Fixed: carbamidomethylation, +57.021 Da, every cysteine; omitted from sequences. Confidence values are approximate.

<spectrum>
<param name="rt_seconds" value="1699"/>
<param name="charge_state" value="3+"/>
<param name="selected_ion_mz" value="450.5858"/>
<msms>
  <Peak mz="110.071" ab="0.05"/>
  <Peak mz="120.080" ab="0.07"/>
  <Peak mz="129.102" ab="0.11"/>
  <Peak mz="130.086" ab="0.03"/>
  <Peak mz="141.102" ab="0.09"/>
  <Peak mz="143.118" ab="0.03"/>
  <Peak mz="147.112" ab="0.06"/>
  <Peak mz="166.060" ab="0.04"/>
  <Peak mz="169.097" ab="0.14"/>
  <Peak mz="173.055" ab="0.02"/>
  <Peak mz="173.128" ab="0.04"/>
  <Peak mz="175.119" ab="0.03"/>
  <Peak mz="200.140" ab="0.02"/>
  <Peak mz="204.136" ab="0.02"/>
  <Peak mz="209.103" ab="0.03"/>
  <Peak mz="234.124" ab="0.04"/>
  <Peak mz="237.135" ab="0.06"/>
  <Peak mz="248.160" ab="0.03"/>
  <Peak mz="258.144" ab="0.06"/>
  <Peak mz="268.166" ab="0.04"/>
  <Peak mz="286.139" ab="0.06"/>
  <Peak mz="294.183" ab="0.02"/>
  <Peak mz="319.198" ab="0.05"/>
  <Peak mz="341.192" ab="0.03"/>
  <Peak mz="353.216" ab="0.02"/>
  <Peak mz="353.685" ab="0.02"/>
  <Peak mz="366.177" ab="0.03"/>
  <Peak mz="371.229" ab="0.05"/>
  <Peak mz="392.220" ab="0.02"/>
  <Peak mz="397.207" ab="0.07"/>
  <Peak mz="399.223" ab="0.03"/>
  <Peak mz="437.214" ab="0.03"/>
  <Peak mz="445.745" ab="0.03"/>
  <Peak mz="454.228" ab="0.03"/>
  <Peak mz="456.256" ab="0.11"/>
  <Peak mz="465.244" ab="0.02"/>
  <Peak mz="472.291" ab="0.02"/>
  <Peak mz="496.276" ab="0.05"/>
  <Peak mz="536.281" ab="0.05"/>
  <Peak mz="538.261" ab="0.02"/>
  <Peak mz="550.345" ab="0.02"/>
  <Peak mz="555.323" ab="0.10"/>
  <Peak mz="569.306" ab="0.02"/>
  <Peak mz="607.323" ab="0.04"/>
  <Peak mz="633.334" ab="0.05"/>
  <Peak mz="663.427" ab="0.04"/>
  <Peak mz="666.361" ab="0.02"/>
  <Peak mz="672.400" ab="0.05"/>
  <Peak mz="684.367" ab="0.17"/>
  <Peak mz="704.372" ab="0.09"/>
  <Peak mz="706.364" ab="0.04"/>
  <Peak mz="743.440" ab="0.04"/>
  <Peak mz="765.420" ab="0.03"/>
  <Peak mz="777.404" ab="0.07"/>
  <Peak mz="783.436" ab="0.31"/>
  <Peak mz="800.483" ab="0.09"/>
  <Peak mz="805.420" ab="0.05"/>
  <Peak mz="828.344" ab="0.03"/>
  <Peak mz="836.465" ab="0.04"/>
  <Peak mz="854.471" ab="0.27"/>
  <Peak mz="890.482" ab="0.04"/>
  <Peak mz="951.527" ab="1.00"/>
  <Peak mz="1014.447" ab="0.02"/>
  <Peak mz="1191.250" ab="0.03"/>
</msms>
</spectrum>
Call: IN[+0.9840]GIPAVEVHATK
Confidence: 98%
Modifications: deamidation on N2
Molecular formula: C60H100N16O19
Monoisotopic mass: 1348.7351 Da
Mass error: +0.4 ppm
Intensity explained: 73%
Cleavages seen: 10 of 12
Protein: Putative phosphoesterase SAV1015 (SAV1015, Q99V77)
Location: 59-71
Species: Staphylococcus aureus
Order not fixed by the main ion series: I1-G3
Annotation: 110.071 (H immonium) | 129.102 (y1-H2O) | 130.086 (y1-NH3) | 141.102 (int. PA-CO) | 147.112 (y1) | 169.097 (int. PA) | 173.055 (int. N[+0.9840]G) | 209.103 (int. HA) | 237.135 (int. VH) | 248.160 (y2) | 258.144 (a3) | 268.166 (int. GIP) | 286.139 (b3) | 319.198 (y3) | 366.177 (int. EVH) | 371.229 (a4) | 392.220 (y7(2+)) | 397.207 (int. PAVE) | 399.223 (b4) | 437.214 (int. EVHA) | 456.256 (y4) | 465.244 (int. VEVH) | 496.276 (b5) | 555.323 (y5) | 633.334 (int. PAVEVH) | 666.361 (y6-H2O) | 684.367 (y6) | 765.420 (y7-H2O) | 783.436 (y7) | 836.465 (y8-H2O) | 854.471 (y8) | 951.527 (y9)

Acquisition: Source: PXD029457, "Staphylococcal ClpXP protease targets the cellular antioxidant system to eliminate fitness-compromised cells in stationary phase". The specimen is from Staphylococcus aureus. Proteolysis was carried out with trypsin. Spectra were acquired on Orbitrap Fusion Lumos.